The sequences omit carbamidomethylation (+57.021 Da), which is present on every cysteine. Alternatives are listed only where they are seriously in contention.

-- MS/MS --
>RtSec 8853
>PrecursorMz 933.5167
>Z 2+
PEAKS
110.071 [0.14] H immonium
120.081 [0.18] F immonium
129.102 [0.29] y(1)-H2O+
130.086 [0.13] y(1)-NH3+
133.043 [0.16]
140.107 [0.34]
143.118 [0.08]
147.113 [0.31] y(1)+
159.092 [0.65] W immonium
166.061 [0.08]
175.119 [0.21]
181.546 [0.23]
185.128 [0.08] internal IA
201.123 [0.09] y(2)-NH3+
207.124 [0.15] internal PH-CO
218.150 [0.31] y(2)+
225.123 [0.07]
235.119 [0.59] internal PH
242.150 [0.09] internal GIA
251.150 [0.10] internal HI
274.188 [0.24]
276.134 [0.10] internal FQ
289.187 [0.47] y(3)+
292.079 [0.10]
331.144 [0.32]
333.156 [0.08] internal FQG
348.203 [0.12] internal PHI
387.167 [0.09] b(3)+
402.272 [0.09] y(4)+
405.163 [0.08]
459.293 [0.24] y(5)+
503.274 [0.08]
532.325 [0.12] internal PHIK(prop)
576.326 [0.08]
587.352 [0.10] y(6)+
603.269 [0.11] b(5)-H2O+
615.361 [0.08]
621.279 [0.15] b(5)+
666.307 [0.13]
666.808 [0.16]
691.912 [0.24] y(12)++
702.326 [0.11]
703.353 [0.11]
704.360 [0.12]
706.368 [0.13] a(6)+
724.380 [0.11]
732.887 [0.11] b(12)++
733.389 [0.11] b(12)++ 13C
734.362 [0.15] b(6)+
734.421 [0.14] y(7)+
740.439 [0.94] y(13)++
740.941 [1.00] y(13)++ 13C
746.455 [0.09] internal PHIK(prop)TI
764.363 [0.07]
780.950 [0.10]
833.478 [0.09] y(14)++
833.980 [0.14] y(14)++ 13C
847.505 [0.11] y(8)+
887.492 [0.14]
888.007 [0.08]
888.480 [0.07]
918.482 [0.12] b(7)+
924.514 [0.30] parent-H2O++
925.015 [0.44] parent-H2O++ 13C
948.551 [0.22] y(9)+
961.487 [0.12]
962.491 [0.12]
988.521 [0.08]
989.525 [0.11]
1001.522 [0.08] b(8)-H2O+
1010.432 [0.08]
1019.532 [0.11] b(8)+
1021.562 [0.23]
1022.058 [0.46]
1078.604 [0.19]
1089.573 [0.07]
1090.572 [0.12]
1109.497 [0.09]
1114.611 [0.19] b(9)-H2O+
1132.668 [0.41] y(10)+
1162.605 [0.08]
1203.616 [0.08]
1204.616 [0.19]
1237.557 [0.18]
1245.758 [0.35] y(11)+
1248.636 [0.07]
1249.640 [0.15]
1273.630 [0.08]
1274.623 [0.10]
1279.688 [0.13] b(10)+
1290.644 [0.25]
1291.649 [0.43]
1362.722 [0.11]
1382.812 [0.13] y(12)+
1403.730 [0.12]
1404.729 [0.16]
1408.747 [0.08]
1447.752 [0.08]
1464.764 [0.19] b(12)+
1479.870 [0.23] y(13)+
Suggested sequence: EAWPHIK(prop)TIFQGIAAK
How sure: fairly high
Modified residues: propionylation on K7; Molecular formula: C89H136N22O22; Calculated monoisotopic mass: 1865.0200 Da; Explained intensity: 60%; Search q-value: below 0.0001; Source protein: 6-phosphogluconate dehydrogenase, decarboxylating (PGD, P52209); Location: 148-163; Protein's organism: Homo sapiens; Order not fixed by the main ion series: E1-A2

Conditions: The study covers Escherichia coli and Homo sapiens. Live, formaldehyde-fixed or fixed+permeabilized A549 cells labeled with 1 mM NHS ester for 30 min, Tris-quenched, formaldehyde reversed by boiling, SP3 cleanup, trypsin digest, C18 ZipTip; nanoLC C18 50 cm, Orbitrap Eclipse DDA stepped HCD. Conditions of this sample: strain: A549; material: cells; treatment: 4% formaldehyde fixation; dose: 1 mM labeling reagent; time: 30 min labeling; medium: Ham's F-12K with 10% FBS. Digestion: trypsin. Setup: Orbitrap Eclipse, HCD.